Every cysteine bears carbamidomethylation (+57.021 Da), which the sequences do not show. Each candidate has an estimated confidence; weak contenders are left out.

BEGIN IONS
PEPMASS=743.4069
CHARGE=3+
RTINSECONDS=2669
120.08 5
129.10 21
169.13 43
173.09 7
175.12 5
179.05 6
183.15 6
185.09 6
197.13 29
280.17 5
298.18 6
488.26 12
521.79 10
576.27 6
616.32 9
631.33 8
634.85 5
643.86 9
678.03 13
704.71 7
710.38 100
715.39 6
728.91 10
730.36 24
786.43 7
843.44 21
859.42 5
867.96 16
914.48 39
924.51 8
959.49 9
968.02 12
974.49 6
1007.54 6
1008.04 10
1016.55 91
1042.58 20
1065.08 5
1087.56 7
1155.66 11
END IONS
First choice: VPPSIYDTSLLKALNQGQQR (0.99)
Mods: none
Observed mass: 2227.199 Da
Identified fragments: 175.12: y1 | 488.26: y4 | 616.32: y5 | 730.36: y6 | 843.44: y7 | 914.48: y8 | 1042.58: y9 | 521.79: y9^2+ | 1155.66: y10 | 728.91: y13^2+ | 786.43: y14^2+ | 867.96: y15^2+ | 924.51: y16^2+ | 968.02: y17^2+ | 1016.55: y18^2+ | 678.03: y18^3+ | 1065.08: y19^2+ | 710.38: y19^3+ | 197.13: b2 | 1007.54: y18-H2O^2+ | 1008.04: y18-NH3^2+ | 169.13: a2 | 185.09: internal PS | 280.17: internal PSI-H2O | 298.18: internal PSI | 576.27: internal PSIYD

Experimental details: Experimental condition: run type: standard. How were the ions fragmented? By HCD. Source: synthetic peptides.